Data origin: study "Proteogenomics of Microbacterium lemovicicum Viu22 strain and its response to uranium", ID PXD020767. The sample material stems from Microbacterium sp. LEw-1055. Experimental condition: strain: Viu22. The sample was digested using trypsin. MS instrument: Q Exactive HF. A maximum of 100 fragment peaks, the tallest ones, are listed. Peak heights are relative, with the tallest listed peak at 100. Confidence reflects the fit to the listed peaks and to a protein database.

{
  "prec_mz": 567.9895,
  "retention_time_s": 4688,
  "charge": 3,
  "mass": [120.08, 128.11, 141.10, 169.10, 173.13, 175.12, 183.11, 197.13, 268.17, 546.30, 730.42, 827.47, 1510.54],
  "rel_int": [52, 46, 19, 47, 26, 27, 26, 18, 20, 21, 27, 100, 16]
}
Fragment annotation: 120.08 imm F | 141.10 internal-PA-CO | 169.10 internal-PA | 173.13 a2+ | 175.12 y1+ | 183.11 b2-H2O+ | 546.30 y5+ | 730.42 y7+ | 827.47 y8+
First choice: VTEFLTAIPAIGEGKR - good
PTMs: none
Chemical formula: C77H128N20O23
Monoisotopic mass: 1700.9461 Da
Intensity explained: 78%
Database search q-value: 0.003
Measured neutral mass: 1700.947 Da
Order not fixed by the main ion series: V1-I8, A10-I11, G12-K15